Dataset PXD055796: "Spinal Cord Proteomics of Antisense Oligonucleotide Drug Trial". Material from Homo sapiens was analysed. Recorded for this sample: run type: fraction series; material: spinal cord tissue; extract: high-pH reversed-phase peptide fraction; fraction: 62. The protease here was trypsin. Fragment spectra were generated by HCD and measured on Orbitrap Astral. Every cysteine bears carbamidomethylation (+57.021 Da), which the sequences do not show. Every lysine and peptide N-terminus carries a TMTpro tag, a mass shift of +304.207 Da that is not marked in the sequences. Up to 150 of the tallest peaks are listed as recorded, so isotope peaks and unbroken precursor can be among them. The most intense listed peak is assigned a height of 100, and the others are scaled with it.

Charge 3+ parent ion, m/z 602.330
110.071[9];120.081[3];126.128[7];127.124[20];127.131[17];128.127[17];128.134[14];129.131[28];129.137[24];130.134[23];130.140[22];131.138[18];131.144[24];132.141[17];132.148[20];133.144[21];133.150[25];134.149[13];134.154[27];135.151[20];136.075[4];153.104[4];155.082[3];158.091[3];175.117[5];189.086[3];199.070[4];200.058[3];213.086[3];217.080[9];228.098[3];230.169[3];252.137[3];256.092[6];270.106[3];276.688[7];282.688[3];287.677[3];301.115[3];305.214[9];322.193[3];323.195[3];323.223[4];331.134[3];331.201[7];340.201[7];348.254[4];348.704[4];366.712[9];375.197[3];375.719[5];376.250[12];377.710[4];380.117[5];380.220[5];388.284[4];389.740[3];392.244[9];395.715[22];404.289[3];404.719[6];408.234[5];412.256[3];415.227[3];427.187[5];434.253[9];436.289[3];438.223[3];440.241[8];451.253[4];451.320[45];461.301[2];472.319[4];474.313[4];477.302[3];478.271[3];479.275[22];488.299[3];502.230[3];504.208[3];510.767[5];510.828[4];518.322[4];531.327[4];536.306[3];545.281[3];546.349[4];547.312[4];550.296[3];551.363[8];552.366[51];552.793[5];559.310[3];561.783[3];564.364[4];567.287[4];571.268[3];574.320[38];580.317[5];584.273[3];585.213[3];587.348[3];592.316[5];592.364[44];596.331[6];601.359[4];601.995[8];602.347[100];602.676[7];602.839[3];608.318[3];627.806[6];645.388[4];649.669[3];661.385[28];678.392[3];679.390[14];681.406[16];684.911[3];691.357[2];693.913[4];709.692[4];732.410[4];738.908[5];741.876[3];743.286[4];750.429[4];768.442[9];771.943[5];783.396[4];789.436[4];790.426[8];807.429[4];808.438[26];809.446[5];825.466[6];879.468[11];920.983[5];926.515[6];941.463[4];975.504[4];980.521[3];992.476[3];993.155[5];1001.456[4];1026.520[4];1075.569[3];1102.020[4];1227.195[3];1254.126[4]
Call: SSISEATGSETK - 0.99
Chemical formula: C63[13C]14H131N15[15N]4O29
Calculated monoisotopic mass: 1803.9711 Da
Explained intensity: 55%
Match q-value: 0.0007
Protein's organism: Homo sapiens
Neutral mass: 1803.968 Da
Peptide ends: one end was not made by the enzyme
Order not shown by the fragments: none
Fragment assignments: 552.366: y2; 451.320: y1; 592.364: b3; 129.131: tag reporter; 661.385: b4-H2O; 134.154: tag reporter; 808.438: b5; 133.150: tag reporter; 131.144: tag reporter; 129.137: tag reporter; 130.134: tag reporter; 130.140: tag reporter; 479.275: b2; 133.144: tag reporter; 127.124: tag reporter; 135.151: tag reporter; 132.148: tag reporter; 131.138: tag reporter; 127.131: tag reporter; 128.127: tag reporter; 132.141: tag reporter; 681.406: y3; 128.134: tag reporter; 679.390: b4; 134.149: tag reporter; 879.468: b6; 305.214: cleaved tag; 392.244: b1; 217.080: int. SE; 768.442: y4; 790.426: b5-H2O; 126.128: tag reporter; 276.688: y2^2; 825.466: y5; 596.331: precursor-H2O^3; 926.515: y6; 404.719: y5-NH3^2; 375.719: y4-H2O^2; 809.446: b5 isotope; 564.364: a3; 750.429: y4-H2O; 199.070: int. SE-H2O; 189.086: int. SE-CO; 980.521: b7